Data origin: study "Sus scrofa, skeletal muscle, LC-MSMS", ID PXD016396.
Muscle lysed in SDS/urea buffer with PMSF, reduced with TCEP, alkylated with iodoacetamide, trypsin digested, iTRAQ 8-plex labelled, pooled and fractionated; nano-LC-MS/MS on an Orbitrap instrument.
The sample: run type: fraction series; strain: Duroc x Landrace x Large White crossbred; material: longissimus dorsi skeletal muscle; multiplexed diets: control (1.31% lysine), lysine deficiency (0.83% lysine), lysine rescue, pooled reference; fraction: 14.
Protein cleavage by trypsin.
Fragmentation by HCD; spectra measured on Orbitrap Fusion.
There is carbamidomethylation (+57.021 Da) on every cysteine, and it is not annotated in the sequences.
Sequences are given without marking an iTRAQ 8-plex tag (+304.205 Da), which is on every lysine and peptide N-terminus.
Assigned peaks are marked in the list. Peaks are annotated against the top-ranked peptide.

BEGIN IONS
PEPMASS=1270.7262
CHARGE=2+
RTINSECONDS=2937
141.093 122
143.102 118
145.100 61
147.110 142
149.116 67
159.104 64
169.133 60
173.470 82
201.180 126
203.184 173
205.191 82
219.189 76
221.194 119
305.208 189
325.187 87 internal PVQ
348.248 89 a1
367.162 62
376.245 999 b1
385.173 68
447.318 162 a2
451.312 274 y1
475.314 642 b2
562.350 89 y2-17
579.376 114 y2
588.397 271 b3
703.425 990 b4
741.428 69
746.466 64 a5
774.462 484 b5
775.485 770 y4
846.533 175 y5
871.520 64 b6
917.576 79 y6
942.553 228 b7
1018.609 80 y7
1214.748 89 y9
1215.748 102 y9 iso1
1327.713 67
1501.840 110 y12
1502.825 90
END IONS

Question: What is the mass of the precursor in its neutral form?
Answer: 2539.438 Da, i.e. (m/z − 1.00728) × 2.

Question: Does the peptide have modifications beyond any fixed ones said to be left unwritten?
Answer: The answer is no.

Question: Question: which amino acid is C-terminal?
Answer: Lysine [K].

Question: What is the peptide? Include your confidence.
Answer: AVLDAPAPEGTPVTAAPVQK, confident

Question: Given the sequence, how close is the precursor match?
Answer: Calculation gives m/z 1270.7308, hence an error of -3.6 ppm.

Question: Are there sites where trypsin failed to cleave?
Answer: Missed sites: 0.

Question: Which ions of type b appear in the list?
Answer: b1, b2, b3, b4, b5, b6 and b7.

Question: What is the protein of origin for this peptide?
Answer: Nascent polypeptide associated complex subunit alpha (A0A8D2C507), residues 1546 to 1565; number of other genes with the same peptide: 4.